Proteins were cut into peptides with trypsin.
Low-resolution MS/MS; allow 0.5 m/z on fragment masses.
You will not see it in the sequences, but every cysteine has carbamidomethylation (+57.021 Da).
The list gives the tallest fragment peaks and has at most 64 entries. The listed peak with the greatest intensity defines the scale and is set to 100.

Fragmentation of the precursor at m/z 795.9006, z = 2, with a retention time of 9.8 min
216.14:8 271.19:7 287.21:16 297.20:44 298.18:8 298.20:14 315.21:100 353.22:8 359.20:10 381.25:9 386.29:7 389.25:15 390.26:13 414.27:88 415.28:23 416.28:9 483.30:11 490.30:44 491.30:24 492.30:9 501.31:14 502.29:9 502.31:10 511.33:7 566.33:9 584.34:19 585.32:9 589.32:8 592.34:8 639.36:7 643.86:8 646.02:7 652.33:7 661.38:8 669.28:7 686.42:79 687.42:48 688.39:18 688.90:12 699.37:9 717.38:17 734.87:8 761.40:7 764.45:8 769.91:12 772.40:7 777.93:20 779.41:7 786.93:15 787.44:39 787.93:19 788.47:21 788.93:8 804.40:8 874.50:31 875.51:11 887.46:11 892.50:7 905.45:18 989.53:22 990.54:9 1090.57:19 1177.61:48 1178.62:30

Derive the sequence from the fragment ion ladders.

Precursor m/z 795.9006, charge 2+, neutral mass 1589.787 Da.

Reading the y ions from the C-terminus, with water plus a proton (19.018) as the start:
y? 389.25: +370.23 = a stretch that the mass alone does not identify
y? 490.30: +101.05 = T
y? 589.32: +99.02 = V
y? 686.42: +97.10 = P
y? 787.44: +101.02 = T
y? 874.50: +87.06 = S
y? 989.53: +115.03 = D
y? 1090.57: +101.04 = T
y? 1177.61: +87.04 = S
From the final y ion to the full peptide (MH+): 413.18 = a stretch that the mass alone does not identify

b ladder as read from the N-terminus, with a proton (1.007) as the base:
b2 216.14: +215.13 = possibly K/Q + S, or N + T
b3 315.21: +99.07 = V
b4 414.27: +99.06 = V
b5 501.31: +87.04 = S
b7 717.38: +216.07 = possibly D + T, or E + S
b8 804.40: +87.02 = S
b9 905.45: +101.05 = T

Sequence with mass gaps: [215.13 Da]VVSTDSTPVT[370.23 Da].

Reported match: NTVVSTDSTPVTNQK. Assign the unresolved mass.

The gap of 215.13 is NT, calculated 215.091.
The gap of 370.23 is NQK, calculated 370.196.
The whole peptide comes to 1589.790 Da, against 1589.787 measured.

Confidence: almost certain, 99%
Matched peaks:
| m/z | ion |
|---|---|
| 389.25 | y3 +NQK |
| 490.30 | y4 +T |
| 589.32 | y5 +V |
| 686.42 | y6 +P |
| 787.44 | y7 +T |
| 874.50 | y8 +S |
| 989.53 | y9 +D |
| 1090.57 | y10 +T |
| 1177.61 | y11 +S |
| 216.14 | b2 +NT |
| 315.21 | b3 +V |
| 414.27 | b4 +V |
| 501.31 | b5 +S |
| 717.38 | b7 +TD |
| 804.40 | b8 +S |
| 905.45 | b9 +T |
| 297.20 | b3-H2O |
| 483.30 | b5-H2O |
| 584.34 | b6-H2O |
| 699.37 | b7-H2O |
| 887.46 | b9-H2O |
| 287.21 | a3 |
| 386.29 | a4 |
| 786.93 | parent-H2O++ |
| 415.28 | b4 13C |
| 875.51 | y8 13C |
| 990.54 | y9 13C |
| 1178.62 | y11 13C |